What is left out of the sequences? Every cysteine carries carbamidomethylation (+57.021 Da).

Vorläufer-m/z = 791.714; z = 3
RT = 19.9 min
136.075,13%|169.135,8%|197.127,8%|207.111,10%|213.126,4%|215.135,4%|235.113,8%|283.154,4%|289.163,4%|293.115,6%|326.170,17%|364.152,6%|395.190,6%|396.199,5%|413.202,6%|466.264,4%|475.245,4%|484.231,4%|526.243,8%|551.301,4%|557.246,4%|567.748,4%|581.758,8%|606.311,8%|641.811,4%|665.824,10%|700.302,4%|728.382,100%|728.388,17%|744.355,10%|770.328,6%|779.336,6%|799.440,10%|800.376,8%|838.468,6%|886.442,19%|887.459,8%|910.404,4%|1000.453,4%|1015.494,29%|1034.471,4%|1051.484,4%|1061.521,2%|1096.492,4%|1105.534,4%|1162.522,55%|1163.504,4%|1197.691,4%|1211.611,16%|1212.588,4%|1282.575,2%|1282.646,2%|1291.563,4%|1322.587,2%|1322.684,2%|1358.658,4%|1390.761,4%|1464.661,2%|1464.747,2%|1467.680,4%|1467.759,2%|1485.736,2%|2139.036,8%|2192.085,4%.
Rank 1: YAEELYHQQPVESAPGVWNR
Chance of being right: 99%
Molecular formula: C107H153N29O33; Calculated mass: 2372.1186 Da; Backbone bonds with an ion: 11 of 19; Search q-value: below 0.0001; Neutral mass: 2372.120 Da; Residues the ladder does not order: E4-H7, P10-V11, S13-A14, P15-V17, N19-R20
Annotation: 289.163 -> y2 +NR, 475.245 -> y3 +W, 728.382 -> y6 +PGV, 886.442 -> y8 +SA, 1015.494 -> y9 +E, 1211.611 -> y11 +PV, 606.311 -> y11++, 1467.759 -> y13 +QQ, 2139.036 -> y18, 1105.534 -> y19++ +A, 364.152 -> b3 +YAE, 1034.471 -> b8, 1162.522 -> b9 +Q, 581.758 -> b9++, 1358.658 -> b11 +PV, 744.355 -> b12++ +E, 1061.521 -> y18-NH3++, 2192.085 -> y19-H2O, 779.336 -> b13-NH3++, 207.111 -> a2, 326.170 -> PVE internal, 413.202 -> PVES internal, 557.246 -> YHQQ internal, 136.075 -> immonium Y

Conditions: The sample: organism: Schwanniomyces etchellsii; strain: CECT 11406; material: yeast cells. enzyme=trypsin. Acquired on TripleTOF 6600+.